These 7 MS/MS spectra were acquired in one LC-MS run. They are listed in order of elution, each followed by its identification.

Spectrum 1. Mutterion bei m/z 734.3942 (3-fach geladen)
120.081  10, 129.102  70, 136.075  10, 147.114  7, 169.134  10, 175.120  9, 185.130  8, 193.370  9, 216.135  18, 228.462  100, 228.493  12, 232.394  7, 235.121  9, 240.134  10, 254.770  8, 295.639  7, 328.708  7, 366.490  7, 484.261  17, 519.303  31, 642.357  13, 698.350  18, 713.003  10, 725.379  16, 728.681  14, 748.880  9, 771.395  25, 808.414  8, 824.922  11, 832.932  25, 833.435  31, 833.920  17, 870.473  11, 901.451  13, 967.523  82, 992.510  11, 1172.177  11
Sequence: ALSKHPSVGDNKPVELQPER, 0.90
Annotated peaks: 175.12 = y1; 642.36 = y5; 771.40 = y6; 870.47 = y7; 967.52 = y8; 484.26 = y8^2; 832.93 = y15^2; 901.45 = y16^2; 185.13 = b2; 992.51 = b10; 519.30 = b5-H2O; 833.44 = y15^2 M+1

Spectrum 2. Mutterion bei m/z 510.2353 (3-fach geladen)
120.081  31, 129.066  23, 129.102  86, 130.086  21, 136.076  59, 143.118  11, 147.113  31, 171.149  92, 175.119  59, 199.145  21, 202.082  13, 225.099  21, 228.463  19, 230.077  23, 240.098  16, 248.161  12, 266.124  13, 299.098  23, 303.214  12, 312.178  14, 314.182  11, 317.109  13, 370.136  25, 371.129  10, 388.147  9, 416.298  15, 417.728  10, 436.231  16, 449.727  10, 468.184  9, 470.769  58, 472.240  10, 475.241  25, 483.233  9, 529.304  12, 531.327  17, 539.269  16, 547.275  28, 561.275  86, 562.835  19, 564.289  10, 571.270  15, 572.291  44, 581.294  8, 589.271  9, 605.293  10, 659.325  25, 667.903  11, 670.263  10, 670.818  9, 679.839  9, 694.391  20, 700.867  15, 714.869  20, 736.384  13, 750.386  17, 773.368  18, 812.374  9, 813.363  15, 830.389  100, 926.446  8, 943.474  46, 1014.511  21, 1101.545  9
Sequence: QQMGADGM[+15.9949]YDKLR, 0.90
Annotated peaks: 175.12 = y1; 416.30 = y3; 531.33 = y4; 694.39 = y5; 449.73 = y7^2; 571.27 = y10^2; 417.73 = y7-CH4SO^2; 539.27 = y10-CH4SO^2; 240.10 = b2-NH3; 670.26 = b7-H2O; 136.08 = imm(Y)
Probably co-isolated: VVDNSALGNSPYHR/3 at m/z 510.26, with 199.15 = b2; 312.18 = y2; 475.24 = y3; 572.29 = y4; 659.33 = y5; 773.37 = y6; 830.39 = y7; 943.47 = y8; 1014.51 = y9; 1101.55 = y10

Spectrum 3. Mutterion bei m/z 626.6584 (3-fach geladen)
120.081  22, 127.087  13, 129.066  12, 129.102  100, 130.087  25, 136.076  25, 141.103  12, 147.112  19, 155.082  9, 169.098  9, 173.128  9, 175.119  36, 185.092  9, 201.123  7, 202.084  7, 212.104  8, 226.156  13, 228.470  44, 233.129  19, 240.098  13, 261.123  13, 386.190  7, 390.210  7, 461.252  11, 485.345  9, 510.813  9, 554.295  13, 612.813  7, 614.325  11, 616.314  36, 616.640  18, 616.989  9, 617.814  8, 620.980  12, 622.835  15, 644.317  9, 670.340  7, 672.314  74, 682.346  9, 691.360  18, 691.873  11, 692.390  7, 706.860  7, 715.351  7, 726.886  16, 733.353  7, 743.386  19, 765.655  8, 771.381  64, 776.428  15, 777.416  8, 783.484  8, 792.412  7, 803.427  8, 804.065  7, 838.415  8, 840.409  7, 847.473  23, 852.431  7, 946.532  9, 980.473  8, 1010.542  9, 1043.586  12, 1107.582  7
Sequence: RPMASEVPYASGM[+15.9949]PIKK, 0.90
Annotated peaks: 147.11 = y1; 485.35 = y4; 776.43 = y7; 847.47 = y8; 1010.54 = y9; 1107.58 = y10; 554.30 = y10^2; 672.31 = b6; 771.38 = b7; 386.19 = b7^2; 129.10 = y1-H2O; 130.09 = y1-NH3; 946.53 = y9-CH4SO; 1043.59 = y10-CH4SO; 852.43 = y16-H2O^2; 644.32 = a6; 743.39 = a7; 620.98 = prec-NH3^3; 136.08 = imm(Y)

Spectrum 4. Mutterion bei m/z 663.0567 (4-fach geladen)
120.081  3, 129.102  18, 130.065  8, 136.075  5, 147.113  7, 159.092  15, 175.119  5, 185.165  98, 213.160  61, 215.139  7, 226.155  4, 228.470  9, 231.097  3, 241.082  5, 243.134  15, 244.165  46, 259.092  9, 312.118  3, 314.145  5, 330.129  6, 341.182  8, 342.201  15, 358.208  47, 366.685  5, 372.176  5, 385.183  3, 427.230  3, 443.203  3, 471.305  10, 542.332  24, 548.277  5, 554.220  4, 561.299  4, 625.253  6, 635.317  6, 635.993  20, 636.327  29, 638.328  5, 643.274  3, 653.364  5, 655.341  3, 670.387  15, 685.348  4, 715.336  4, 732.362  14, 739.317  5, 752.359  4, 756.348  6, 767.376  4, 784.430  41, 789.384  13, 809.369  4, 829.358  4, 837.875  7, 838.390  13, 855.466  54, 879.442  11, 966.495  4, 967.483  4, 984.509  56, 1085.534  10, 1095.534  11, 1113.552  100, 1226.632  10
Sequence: QREGLASHPGPEDGADGWGPSTNSAR, 0.90
Annotated peaks: 175.12 = y1; 548.28 = y5; 732.36 = y7; 366.69 = y7^2; 789.38 = y8; 879.44 = b8; 809.37 = b16^2; 837.88 = b17^2; 715.34 = y7-NH3; 638.33 = b6-NH3; 1113.55 = b11-NH3; 829.36 = b17-NH3^2; 159.09 = imm(W)
Probably co-isolated: VLEEANQAINPK/2 at m/z 663.36, with 147.11 = y1; 213.16 = b2; 244.17 = y2; 342.20 = b3; 358.21 = y3; 542.33 = y5; 670.39 = y6; 784.43 = y7; 855.47 = y8; 984.51 = y9; 1226.63 = y11

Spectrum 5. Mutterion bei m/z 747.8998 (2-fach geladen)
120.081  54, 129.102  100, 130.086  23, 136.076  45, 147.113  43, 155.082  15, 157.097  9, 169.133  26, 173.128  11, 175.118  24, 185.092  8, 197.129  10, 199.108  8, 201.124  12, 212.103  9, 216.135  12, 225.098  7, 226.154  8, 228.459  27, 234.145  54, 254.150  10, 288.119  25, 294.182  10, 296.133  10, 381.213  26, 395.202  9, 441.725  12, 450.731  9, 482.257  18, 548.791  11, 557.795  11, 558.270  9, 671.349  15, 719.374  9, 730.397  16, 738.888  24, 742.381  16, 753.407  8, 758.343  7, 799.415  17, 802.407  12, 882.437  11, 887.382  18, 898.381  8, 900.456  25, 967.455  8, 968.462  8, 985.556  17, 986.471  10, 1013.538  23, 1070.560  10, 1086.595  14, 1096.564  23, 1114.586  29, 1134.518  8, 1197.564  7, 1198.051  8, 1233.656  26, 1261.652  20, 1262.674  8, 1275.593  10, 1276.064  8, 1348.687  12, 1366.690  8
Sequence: SRGAGELAGTLTFSK, 0.99
Annotated peaks: 147.11 = y1; 234.15 = y2; 381.21 = y3; 482.26 = y4; 753.41 = y7; 558.27 = b6; 671.35 = b7; 742.38 = b8; 799.42 = b9; 900.46 = b10; 450.73 = b10^2; 1013.54 = b11; 1114.59 = b12; 557.80 = b12^2; 1261.65 = b13; 1348.69 = b14; 129.10 = y1-H2O; 130.09 = y1-NH3; 216.14 = y2-H2O; 1233.66 = y13-H2O; 882.44 = b10-H2O; 441.73 = b10-H2O^2; 1096.56 = b12-H2O; 548.79 = b12-H2O^2; 1086.60 = a12; 738.89 = prec-H2O^2; 120.08 = imm(F)

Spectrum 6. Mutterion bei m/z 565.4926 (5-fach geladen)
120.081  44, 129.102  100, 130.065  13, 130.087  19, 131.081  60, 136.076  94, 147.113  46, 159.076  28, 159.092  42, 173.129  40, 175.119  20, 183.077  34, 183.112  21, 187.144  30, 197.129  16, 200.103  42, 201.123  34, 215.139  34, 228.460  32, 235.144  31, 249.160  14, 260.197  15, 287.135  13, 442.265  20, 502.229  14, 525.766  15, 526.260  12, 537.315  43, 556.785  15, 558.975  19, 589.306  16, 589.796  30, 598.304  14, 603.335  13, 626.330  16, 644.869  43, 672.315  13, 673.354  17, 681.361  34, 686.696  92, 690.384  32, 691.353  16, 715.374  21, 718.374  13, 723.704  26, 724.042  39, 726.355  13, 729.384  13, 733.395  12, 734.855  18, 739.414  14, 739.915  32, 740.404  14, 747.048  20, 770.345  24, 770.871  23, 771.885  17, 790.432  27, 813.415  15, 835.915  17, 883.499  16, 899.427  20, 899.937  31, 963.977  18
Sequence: SAQVAQSLLKEEASWQQSHHQFRK, 0.90
Annotated peaks: 147.11 = y1; 598.30 = y9^2; 691.35 = y10^2; 734.86 = y11^2; 899.43 = y14^2; 747.05 = y18^3; 813.42 = y20^3; 159.08 = b2; 287.14 = b3; 129.10 = y1-H2O; 130.09 = y1-NH3; 525.77 = y8-NH3^2; 589.31 = y9-H2O^2; 589.80 = y9-NH3^2; 726.36 = y11-NH3^2; 131.08 = a2; 442.27 = int(QSLL); 120.08 = imm(F); 159.09 = imm(W); 899.94 = y14^2 M+1

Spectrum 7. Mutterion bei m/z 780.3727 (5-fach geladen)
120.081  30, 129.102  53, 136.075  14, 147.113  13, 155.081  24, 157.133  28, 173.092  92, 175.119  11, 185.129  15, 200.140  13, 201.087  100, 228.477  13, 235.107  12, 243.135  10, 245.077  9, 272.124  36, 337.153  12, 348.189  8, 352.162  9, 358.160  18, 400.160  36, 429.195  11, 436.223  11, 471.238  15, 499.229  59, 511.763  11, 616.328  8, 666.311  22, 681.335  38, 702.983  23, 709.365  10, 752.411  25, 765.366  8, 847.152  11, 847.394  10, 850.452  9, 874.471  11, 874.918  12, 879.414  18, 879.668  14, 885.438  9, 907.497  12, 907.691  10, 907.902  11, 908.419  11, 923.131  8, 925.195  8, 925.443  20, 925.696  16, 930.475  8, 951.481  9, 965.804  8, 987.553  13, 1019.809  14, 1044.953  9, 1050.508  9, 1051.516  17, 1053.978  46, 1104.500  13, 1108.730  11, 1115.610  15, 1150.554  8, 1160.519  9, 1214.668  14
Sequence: AEALEDLVGFKELFQTPGHTEESMTDDKITEVSCK, 0.90
Annotated peaks: 147.11 = y1; 337.15 = y3; 436.22 = y4; 666.31 = y6; 907.50 = y8; 511.76 = y9^2; 1053.98 = y19^2; 702.98 = y19^3; 1104.50 = y20^2; 1019.81 = y27^3; 201.09 = b2; 272.12 = b3; 129.10 = y1-H2O; 1044.95 = y19-H2O^2; 173.09 = a2; 358.16 = int(LED); 429.20 = int(ALED); 120.08 = imm(F)

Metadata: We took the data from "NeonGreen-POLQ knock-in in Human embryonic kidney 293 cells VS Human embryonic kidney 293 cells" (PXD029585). This one is from Homo sapiens. Sample conditions: strain: HEK-293T; material: nuclear extract; extract: mNeonGreen-Trap immunoprecipitation. The peptides come from proteins digested with trypsin. Spectra from Orbitrap Exploris 480, fragmentation method HCD.